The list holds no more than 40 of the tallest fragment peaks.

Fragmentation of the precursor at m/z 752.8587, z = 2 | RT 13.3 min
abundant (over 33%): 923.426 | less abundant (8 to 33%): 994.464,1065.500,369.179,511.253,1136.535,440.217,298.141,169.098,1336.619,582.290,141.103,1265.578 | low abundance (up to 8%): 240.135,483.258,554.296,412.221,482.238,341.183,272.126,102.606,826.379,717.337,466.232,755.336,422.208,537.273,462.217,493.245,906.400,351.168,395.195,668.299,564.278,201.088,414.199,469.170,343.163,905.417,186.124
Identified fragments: y4+ (482.238), y6+ +GE (668.299), y7+ +S (755.336), y8+ +A (826.379), y9+ +P (923.426), y9++ (462.217), y10+ +A (994.464), y11+ +A (1065.500), y12+ +A (1136.535), y13+ +E (1265.578), y14+ +A (1336.619), y15++ +P (717.337), b2+ +AP (169.098), b3+ +A (240.135), b4+ +E (369.179), b5+ +A (440.217), b6+ +A (511.253), b7+ +A (582.290), y9-H2O+ (905.417), y9-NH3+ (906.400), b4-H2O+ (351.168), b5-H2O+ (422.208), b6-H2O+ (493.245), b7-H2O+ (564.278), a2+ (141.103), a4+ (341.183), a5+ (412.221), a6+ (483.258), a7+ (554.296), int(AE) (201.088), int(AEA) (272.126), int(PAE) (298.141), int(AEAA) (343.163)
Match: APAEAAAPASGEGSYR
Assignment confidence: confident
Other candidates: nothing close
Chemical formula: C63H97N19O24
Precursor mass error: +5.0 ppm
Share of listed intensity explained: 96%
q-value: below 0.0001
Neutral mass: 1503.703 Da

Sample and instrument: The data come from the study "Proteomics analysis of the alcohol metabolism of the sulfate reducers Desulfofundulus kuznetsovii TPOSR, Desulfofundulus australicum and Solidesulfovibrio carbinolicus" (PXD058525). The sample: material: cells; genotype: wild type; treatment: electron donor: methanol; dose: 20 mM; medium: sulfate basal medium with cobalt and vitamin B12; time: mid-exponential phase. Enzyme used for proteolysis: trypsin. Acquired on Orbitrap Exploris 480 with HCD.